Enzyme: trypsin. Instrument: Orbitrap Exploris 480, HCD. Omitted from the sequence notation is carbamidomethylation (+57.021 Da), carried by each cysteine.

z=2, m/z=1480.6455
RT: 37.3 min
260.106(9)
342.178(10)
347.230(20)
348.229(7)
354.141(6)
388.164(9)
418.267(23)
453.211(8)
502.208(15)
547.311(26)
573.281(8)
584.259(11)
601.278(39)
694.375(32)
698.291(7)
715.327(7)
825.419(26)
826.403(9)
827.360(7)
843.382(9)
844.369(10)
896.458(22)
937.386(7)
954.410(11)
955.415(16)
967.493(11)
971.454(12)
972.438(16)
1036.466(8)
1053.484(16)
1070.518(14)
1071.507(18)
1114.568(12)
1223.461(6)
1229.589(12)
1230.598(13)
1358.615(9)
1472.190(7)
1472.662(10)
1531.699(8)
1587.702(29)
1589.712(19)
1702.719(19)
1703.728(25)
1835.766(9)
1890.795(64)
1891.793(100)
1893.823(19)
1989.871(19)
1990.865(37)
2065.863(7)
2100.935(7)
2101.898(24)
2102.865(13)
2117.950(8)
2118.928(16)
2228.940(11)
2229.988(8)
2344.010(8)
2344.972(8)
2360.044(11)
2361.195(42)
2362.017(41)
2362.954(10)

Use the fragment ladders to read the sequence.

The precursor sits at m/z 1480.6455 with charge 2+, so the neutral mass is 2959.276 Da.

y series from the C-terminal end, starting value H2O + H+ (19.018):
y? 347.230: +328.212 = an unresolved gap
y? 418.267: +71.037 = A
y? 547.311: +129.044 = E
y? 694.375: +147.064 = F
y? 825.419: +131.044 = M
y? 896.458: +71.039 = A
y? 967.493: +71.035 = A
y? 1114.568: +147.075 = F
y? 1229.589: +115.021 = D
y? 1358.615: +129.026 = E
y? 1587.702: +229.087 = a mass that would fit D + N, or Q + T
y? 1702.719: +115.017 = D
y? 1890.795: +188.076 = a mass that would fit G + M, or S + T
y? 1989.871: +99.076 = V
y? 2360.044: +370.173 = an unresolved gap
The last y ion falls 600.24 short of MH+, which corresponds to an unresolved gap

The b ions, taken from the N-terminus, build up from a proton (1.007):
b2 260.106: +259.099 = a mass that would fit C(+57.02) + V, or M + Q
b3 388.164: +128.058 = Q
b4 502.208: +114.044 = N
b5 601.278: +99.070 = V
b6 715.327: +114.049 = N
b7 843.382: +128.055 = Q
b8 971.454: +128.072 = Q
b9 1070.518: +99.064 = V

Reading, N- to C-terminus: {259.099}QNVNQQV{188.076}D{229.087}EDFAAMFEA{328.212} (unresolved stretches are given as masses).

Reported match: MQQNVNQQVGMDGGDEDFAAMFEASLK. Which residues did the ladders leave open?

259.099: MQ, 259.099 by calculation
188.076: GM, 188.062 by calculation
229.087: GGD, 229.070 by calculation
328.212: SLK, 328.211 by calculation
Whole peptide: calculated 2959.279 Da, measured 2959.276.

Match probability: 99%
Identified fragments: 260.106 b2; 342.178 int(QNV); 347.230 y3; 388.164 b3; 418.267 y4; 502.208 b4; 547.311 y5; 573.281 a5; 584.259 b5-NH3; 601.278 b5; 694.375 y6; 698.291 b6-NH3; 715.327 b6; 825.419 y7; 843.382 b7; 896.458 y8; 937.386 y18-NH3++; 954.410 b8-NH3; 967.493 y9; 971.454 b8; 1053.484 b9-NH3; 1070.518 b9; 1114.568 y10; 1229.589 y11; 1230.598 y11 M+1; 1358.615 y12; 1587.702 y15; 1702.719 y16; 1703.728 y16 M+1; 1890.795 y18; 1891.793 y18 M+1; 1989.871 y19; 1990.865 y19 M+1; 2117.950 y20; 2228.940 y21-NH3; 2360.044 y22